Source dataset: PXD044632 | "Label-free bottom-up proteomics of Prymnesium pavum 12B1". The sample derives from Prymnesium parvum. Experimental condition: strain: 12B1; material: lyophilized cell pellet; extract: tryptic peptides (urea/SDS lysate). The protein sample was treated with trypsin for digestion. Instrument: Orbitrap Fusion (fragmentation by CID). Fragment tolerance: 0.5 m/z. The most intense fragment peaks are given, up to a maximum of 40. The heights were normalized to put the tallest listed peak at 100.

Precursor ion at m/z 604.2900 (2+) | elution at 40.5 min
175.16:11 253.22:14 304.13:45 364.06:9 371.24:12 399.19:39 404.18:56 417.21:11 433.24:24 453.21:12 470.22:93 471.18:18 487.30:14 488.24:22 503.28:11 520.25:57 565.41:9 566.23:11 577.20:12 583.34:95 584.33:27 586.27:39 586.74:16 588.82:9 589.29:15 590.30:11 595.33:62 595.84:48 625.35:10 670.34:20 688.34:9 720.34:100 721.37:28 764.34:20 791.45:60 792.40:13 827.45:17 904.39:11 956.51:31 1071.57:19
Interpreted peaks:
* 175.16 = y1
* 433.24 = y3
* 520.25 = y4
* 720.34 = y6
* 791.45 = y7
* 453.21 = y8^2
* 417.21 = b4
* 488.24 = b5
* 688.34 = b7
* 503.28 = y4-NH3
* 589.29 = y5-H2O
* 487.30 = y9-H2O^2
* 399.19 = b4-H2O
* 470.22 = b5-H2O
* 583.34 = b6-H2O
* 670.34 = b7-H2O
* 304.13 = y2 or b3
* 904.39 = b9 or y8
* 595.33 = parent-H2O^2
* 471.18 = b5-H2O iso1
* 584.33 = b6-H2O iso1
* 721.37 = y6 iso1
* 792.40 = y7 iso1
Possible identities:
1. ESSLALSSEER | 0.99
Modified residues: none | Molecular formula: C48H82N14O22 | Error: -6.1 ppm | Bond coverage: 6 of 10 | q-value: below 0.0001 | Species: Prymnesium parvum